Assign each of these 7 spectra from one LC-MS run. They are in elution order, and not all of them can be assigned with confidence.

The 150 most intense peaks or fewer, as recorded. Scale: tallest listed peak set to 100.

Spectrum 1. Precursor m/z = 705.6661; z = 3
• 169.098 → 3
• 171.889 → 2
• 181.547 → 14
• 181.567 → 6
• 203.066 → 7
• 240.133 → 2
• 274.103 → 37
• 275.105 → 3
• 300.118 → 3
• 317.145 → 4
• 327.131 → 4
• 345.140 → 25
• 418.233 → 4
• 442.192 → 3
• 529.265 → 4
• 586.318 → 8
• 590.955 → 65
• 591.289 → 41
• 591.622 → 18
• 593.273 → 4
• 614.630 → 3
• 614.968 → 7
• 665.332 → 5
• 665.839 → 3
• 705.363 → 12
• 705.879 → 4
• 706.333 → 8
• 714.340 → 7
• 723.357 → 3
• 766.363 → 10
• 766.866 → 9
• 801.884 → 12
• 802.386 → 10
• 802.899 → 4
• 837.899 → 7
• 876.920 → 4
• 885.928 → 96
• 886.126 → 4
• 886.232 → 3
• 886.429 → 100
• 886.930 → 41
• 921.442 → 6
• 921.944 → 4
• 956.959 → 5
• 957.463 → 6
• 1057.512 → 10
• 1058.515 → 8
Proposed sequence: SDAAPAASDSK[+57.0215]PSSAEPAPSSK [long shot]
Marked peaks:
y18++ iso1: 886.43
y18++: 885.93
y18++ iso2: 886.93
b3: 274.10
b4: 345.14
y16++: 801.88
y16++ iso1: 802.39
y15++: 766.36
y11: 1057.51
y15++ iso1: 766.87
y11 iso1: 1058.52
y6: 586.32
y14-NH3++: 714.34
b2: 203.07
y19++: 921.44
y20++ iso1: 957.46
y20++: 956.96
y13++: 665.33
a4: 317.15
b4-H2O: 327.13
y4: 418.23
y18-H2O++: 876.92
y19++ iso1: 921.94
y11++: 529.27
y13++ iso1: 665.84
b5: 442.19
b3 iso1: 275.11
y19+++: 614.63
internal-AP: 169.10
internal-AAP: 240.13

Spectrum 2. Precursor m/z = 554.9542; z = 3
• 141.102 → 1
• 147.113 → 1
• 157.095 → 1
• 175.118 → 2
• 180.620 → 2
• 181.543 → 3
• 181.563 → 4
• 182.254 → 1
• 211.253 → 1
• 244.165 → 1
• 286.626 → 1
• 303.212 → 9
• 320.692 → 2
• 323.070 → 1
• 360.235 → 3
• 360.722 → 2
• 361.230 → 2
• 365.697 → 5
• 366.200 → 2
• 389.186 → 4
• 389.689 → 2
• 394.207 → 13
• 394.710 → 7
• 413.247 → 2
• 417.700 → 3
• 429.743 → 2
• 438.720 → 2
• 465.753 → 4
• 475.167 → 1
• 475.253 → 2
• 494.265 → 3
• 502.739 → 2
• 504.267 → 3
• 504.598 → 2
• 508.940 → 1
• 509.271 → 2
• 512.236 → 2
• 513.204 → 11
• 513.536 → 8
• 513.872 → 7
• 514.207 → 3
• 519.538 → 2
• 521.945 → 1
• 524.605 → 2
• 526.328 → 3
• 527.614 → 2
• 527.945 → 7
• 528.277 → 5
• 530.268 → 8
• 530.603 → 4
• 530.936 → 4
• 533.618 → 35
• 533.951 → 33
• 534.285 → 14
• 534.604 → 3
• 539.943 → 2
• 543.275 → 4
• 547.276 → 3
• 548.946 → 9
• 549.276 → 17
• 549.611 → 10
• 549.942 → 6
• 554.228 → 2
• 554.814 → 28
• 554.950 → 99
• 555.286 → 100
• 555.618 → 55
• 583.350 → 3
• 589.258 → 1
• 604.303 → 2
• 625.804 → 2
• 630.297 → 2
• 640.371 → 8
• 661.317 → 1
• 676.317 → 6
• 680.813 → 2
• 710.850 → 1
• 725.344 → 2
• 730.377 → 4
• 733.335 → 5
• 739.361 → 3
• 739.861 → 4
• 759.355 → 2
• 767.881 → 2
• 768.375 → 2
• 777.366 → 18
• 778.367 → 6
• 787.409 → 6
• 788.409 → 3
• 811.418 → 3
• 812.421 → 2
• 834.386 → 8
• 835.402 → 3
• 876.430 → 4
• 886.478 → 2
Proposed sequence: K[+57.0215]GVAINM[+15.9949]VTEEDKR [toss-up]; [+57.0215]-KGVAINM[+15.9949]VTEEDKR [long shot]
Marked peaks, assuming the first:
p+++ iso1: 555.29
p+++: 554.95
p+++ iso2: 555.62
p-CH4SO+++: 533.62
p-CH4SO+++ iso1: 533.95
y6: 777.37
p-NH3+++: 549.28
p-CH4SO+++ iso2: 534.29
b7++: 394.21
p-NH3+++ iso1: 549.61
y2: 303.21
p-H2O+++: 548.95
b6: 640.37
b7++ iso1: 394.71
y5: 676.32
y6 iso1: 778.37
b7: 787.41
p-NH3+++ iso2: 549.94
y7: 876.43
y13++ iso1: 739.86
y6++: 389.19
b5: 526.33
b7 iso1: 788.41
y13++: 739.36
b9++: 494.27
y4: 547.28
y1: 175.12
b8: 886.48
y6-H2O: 759.36
y7++: 438.72
y6++ iso1: 389.69
y10++: 625.80
b6++: 320.69
b12++: 680.81
y8++: 512.24
b4: 413.25
y12++: 710.85
y11++: 661.32
internal-GV: 157.10

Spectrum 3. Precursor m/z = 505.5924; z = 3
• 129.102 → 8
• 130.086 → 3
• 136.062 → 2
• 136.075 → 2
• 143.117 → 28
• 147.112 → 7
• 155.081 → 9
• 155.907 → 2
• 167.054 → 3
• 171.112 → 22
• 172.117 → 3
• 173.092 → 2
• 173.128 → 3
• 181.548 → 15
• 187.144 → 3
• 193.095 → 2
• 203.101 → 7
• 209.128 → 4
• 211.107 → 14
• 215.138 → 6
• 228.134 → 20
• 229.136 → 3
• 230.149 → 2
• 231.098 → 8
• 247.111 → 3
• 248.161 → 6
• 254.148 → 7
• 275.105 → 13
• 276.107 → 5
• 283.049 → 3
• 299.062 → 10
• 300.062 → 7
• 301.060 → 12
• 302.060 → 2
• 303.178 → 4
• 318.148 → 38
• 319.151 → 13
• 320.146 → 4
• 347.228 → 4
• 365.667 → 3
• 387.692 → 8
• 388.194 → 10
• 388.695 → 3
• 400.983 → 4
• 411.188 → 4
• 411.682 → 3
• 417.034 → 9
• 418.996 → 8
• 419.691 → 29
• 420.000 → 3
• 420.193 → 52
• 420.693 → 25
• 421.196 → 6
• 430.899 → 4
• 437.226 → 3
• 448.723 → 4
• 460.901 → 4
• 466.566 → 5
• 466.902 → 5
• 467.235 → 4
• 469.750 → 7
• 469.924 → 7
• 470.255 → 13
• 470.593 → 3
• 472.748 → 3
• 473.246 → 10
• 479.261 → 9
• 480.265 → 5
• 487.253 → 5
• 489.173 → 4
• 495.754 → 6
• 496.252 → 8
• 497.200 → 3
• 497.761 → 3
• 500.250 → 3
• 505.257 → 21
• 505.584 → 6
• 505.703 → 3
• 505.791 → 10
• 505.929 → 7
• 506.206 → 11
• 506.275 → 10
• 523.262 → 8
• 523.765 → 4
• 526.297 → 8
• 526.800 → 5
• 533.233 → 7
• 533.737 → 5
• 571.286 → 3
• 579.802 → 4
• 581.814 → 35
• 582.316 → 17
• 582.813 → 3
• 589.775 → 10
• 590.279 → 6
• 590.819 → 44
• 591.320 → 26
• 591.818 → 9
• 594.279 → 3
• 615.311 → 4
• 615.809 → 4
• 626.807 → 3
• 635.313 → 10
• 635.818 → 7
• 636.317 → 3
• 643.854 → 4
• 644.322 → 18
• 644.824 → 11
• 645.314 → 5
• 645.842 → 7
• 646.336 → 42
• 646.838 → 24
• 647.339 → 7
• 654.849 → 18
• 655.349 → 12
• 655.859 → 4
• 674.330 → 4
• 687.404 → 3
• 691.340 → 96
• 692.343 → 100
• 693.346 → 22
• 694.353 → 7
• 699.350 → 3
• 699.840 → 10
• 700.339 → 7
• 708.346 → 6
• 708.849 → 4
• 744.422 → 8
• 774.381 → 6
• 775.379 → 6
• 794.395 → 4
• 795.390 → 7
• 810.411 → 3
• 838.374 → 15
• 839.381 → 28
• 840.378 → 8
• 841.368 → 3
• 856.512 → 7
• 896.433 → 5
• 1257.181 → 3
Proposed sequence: VQELGH[+15.9949]GC[+57.0215]SALVTK [long shot]
Marked peaks:
b2: 228.13
y12++: 644.32
b2-NH3: 211.11
b4: 470.26
y12++ iso1: 644.82
y12-H2O++: 635.31
y13-NH3++: 699.84
y1-H2O: 129.10
y10++: 523.26
y1: 147.11
y12-H2O++ iso1: 635.82
y13-NH3++ iso1: 700.34
y2: 248.16
y13++: 708.35
y11++: 579.80
y10++ iso1: 523.77
y3: 347.23
y13++ iso1: 708.85
y11-NH3++: 571.29
y13-H2O++: 699.35
b2 iso1: 229.14
y12-H2O++ iso2: 636.32
y1-NH3: 130.09
y2-H2O: 230.15

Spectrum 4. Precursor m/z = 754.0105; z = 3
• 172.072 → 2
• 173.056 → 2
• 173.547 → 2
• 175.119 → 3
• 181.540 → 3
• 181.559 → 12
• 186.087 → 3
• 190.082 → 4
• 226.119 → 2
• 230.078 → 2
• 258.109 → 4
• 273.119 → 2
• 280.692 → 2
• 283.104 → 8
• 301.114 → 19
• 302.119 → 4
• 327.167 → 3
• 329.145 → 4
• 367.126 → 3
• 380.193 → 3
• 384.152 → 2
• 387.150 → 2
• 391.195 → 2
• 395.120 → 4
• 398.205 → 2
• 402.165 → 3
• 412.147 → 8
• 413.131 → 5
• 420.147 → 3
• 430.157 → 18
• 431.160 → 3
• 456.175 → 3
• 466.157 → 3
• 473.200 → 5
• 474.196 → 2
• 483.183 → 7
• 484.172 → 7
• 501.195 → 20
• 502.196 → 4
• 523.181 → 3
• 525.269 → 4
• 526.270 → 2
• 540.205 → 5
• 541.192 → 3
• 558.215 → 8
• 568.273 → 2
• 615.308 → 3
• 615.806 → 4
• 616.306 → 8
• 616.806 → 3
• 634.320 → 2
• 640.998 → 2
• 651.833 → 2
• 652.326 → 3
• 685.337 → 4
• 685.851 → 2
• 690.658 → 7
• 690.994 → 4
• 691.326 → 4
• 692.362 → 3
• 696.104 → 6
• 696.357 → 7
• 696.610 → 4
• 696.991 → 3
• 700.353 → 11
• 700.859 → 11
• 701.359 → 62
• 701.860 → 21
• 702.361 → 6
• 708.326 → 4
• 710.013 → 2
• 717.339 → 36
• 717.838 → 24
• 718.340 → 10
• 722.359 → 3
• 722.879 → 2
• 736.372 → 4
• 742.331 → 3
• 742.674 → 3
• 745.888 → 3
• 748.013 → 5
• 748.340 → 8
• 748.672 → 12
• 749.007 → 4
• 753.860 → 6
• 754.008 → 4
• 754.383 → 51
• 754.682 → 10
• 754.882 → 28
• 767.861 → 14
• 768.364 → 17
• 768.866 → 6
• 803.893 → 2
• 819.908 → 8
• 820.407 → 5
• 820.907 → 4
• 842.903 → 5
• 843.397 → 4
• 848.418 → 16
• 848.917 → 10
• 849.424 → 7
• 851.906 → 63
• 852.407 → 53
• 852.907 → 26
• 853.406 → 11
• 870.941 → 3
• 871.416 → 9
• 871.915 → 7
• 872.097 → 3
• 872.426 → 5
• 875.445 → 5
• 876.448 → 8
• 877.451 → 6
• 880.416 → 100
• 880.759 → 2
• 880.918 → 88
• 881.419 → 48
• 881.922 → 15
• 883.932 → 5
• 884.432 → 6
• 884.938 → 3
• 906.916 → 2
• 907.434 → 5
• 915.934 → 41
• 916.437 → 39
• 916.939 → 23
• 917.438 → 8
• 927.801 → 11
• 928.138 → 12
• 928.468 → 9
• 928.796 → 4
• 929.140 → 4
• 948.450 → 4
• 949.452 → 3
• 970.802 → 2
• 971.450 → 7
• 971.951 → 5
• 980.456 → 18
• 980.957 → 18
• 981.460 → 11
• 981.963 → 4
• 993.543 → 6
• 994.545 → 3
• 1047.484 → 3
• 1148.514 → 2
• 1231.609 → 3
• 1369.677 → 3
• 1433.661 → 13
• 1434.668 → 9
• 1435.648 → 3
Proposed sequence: N[+0.9840]GQEAGPATPTSTTSHM[+15.9949]LASER [very likely]
Marked peaks:
y17++: 880.42
y17++ iso1: 880.92
y16++: 851.91
y16++ iso1: 852.41
y17++ iso2: 881.42
y18++: 915.93
y18++ iso1: 916.44
y13++: 717.34
y16++ iso2: 852.91
y13++ iso1: 717.84
y18++ iso2: 916.94
b5: 501.20
b3: 301.11
y19++ iso1: 980.96
b4: 430.16
y19++: 980.46
y14++ iso1: 768.36
y17-CH4SO++: 848.42
y17++ iso3: 881.92
y14++: 767.86
y13: 1433.66
y19++ iso2: 981.46
y16++ iso3: 853.41
y13++ iso2: 718.34
y17-CH4SO++ iso1: 848.92
y17-H2O++: 871.42
y13 iso1: 1434.67
b4-H2O: 412.15
y16-CH4SO++: 819.91
b6: 558.22
y18++ iso3: 917.44
b3-H2O: 283.10
y17-CH4SO++ iso2: 849.42
y17-H2O++ iso1: 871.92
b5-NH3: 484.17
y19-H2O++: 971.45
b5-H2O: 483.18
y14++ iso2: 768.87
y18-CH4SO++ iso1: 884.43
b6-H2O: 540.21
p-H2O+++: 748.01
y16-CH4SO++ iso1: 820.41
a5: 473.20
y16-H2O++: 842.90
y18-CH4SO++: 883.93
y19-H2O++ iso1: 971.95
b4-NH3: 413.13
internal-QE: 258.11
p+++: 754.01
y16-H2O++ iso1: 843.40
y16-CH4SO++ iso2: 820.91
internal-QEA: 329.15
b5 iso1: 502.20
y19++ iso3: 981.96
y13-H2O++: 708.33
y13-CH4SO++: 685.34
b3 iso1: 302.12
internal-GPAT: 327.17
y13-CH4SO: 1369.68
y1: 175.12
a4: 402.17
y18-CH4SO++ iso2: 884.94
b4 iso1: 431.16
b6-NH3: 541.19
y9: 1047.48
internal-GQ: 186.09
a3: 273.12
b2: 173.06
internal-AGP: 226.12
y3: 391.20

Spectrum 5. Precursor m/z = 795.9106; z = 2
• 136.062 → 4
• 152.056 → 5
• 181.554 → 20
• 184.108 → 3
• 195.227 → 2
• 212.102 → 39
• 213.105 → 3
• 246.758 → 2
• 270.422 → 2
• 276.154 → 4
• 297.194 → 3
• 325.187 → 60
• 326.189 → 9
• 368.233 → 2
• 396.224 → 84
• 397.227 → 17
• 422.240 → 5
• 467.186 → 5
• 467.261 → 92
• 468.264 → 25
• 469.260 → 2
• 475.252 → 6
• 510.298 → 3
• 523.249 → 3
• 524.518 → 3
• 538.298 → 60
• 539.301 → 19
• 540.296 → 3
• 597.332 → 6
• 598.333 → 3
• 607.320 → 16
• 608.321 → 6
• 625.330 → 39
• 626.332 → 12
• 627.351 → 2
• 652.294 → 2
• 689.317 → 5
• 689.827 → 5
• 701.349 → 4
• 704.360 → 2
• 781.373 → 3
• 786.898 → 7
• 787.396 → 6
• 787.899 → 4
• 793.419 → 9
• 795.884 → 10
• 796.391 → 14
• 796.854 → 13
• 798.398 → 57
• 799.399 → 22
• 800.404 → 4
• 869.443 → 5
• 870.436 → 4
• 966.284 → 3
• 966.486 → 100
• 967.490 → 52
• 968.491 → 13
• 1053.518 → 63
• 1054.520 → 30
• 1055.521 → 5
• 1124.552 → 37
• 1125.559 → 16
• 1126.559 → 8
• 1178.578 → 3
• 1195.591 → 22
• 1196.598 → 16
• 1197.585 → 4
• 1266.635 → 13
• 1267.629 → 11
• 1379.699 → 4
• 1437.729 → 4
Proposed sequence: [+57.0215]-PGLAAASPAPPEAQEK [likely]
Marked peaks:
y9: 966.49
b5: 467.26
b4: 396.22
y10: 1053.52
b6: 538.30
b3: 325.19
y7: 798.40
y9 iso1: 967.49
b2: 212.10
b7: 625.33
y11: 1124.55
y10 iso1: 1054.52
b5 iso1: 468.26
y12: 1195.59
y7 iso1: 799.40
b6 iso1: 539.30
b4 iso1: 397.23
y12 iso1: 1196.60
b7-H2O: 607.32
y11 iso1: 1125.56
y9 iso2: 968.49
y13: 1266.64
b7 iso1: 626.33
y13 iso1: 1267.63
b3 iso1: 326.19
b9: 793.42
y11 iso2: 1126.56
p-H2O++: 786.90
p-H2O++ iso1: 787.40
y4: 475.25
a7: 597.33
b7-H2O iso1: 608.32
y10 iso2: 1055.52
y8: 869.44
p-H2O++ iso2: 787.90
y2: 276.15
y7 iso2: 800.40
y6: 701.35
b2 iso1: 213.11
a3: 297.19
y12-NH3: 1178.58
a7 iso1: 598.33
y7-NH3: 781.37
a2: 184.11
internal-PPEAQ: 523.25
internal-PPEAQE: 652.29

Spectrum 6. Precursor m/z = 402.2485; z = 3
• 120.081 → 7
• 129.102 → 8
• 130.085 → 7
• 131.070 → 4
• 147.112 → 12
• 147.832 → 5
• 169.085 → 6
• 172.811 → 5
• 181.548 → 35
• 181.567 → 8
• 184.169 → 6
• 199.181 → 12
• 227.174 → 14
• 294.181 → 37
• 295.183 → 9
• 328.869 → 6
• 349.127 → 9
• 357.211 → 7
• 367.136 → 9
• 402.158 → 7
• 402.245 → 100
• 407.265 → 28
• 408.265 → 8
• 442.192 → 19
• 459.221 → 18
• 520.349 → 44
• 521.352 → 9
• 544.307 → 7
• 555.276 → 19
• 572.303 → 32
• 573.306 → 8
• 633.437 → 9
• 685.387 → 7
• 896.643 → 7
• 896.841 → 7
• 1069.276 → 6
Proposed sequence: KDTNLLILFK [near certain]
Marked peaks:
p+++: 402.25
y4: 520.35
y2: 294.18
b5: 572.30
y3: 407.27
b4-NH3: 442.19
b5-NH3: 555.28
b4: 459.22
internal-LL: 227.17
internal-LL-CO: 199.18
y1: 147.11
y4 iso1: 521.35
y2 iso1: 295.18
y5: 633.44
y1-H2O: 129.10
b5 iso1: 573.31
y3 iso1: 408.27
b6: 685.39
a5: 544.31
immonium F: 120.08
y1-NH3: 130.09

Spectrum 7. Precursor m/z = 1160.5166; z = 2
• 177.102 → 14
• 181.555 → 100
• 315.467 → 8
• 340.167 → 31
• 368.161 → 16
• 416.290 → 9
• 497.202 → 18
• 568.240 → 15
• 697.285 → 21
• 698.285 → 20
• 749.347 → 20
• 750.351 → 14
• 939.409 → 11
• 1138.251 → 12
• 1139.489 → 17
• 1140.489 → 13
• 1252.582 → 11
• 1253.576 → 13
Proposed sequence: [+57.0215]-FYEAELEELDFQGATEESR [toss-up]
Marked peaks:
a2: 340.17
b5: 697.29
y7: 749.35
b5 iso1: 698.29
b3: 497.20
y10: 1139.49
b2: 368.16
b4: 568.24
y7 iso1: 750.35
a1: 177.10
y10 iso1: 1140.49
y11 iso1: 1253.58
b7: 939.41
y11: 1252.58

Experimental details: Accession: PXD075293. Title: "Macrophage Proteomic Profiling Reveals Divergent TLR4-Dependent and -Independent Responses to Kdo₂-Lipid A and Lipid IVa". This one is from Mus musculus. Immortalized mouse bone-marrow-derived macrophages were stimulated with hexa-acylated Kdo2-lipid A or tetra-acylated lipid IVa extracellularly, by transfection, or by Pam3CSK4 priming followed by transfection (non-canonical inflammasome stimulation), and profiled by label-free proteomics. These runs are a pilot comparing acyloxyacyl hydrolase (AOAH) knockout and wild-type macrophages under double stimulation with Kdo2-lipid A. Sample conditions: strain: immortalized bone-marrow-derived macrophages (iBMDM); material: cells; genotype: wild type; treatment: Pam3CSK4 priming then transfected Kdo2-lipid A (double stimulation); time: 6 h priming then 24 h transfection. Digestion was done with trypsin. How were the spectra acquired? On LTQ Orbitrap Elite, using HCD.